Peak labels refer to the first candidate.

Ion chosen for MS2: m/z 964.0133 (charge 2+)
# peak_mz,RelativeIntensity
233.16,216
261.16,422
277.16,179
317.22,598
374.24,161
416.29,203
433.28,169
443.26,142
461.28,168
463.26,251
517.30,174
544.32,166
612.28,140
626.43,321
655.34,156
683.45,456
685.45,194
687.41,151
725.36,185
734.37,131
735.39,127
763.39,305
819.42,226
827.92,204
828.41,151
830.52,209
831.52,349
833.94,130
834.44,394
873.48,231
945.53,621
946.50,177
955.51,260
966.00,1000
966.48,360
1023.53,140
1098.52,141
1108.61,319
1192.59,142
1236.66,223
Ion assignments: {"y(9)+": 945.53, "y(3)+": 317.22, "y(7)+": 683.45, "b(2)+": 261.16, "y(6)+": 626.43, "y(10)+": 1108.61, "p-NH3++": 955.51, "b(7)+": 819.42, "y(11)+": 1236.66, "a(2)+": 233.16, "y(8)+": 830.52, "y(4)+": 416.29, "y(13)-NH3++": 725.36, "a(4)+": 433.28, "b(4)+": 461.28, "b(5)-H2O+": 544.32, "b(3)+": 374.24, "b(4)-H2O+": 443.26, "y(15)++": 833.94}
Best match: FILSTEQYDFGPLVLGK (secure, 99%)
Molecular formula: C92H139N19O26
Calculated monoisotopic mass: 1926.0139 Da
Mass error: -0.9 ppm
Explained intensity: 50%
Bond coverage: 11 of 16
Precursor neutral mass: 1926.012 Da

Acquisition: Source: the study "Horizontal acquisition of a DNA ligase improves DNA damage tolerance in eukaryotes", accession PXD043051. The sample comes from Adineta vaga. Recorded for this sample: material: whole animal soluble protein extract. Digestion of the proteins employed trypsin. The instrument was timsTOF Pro.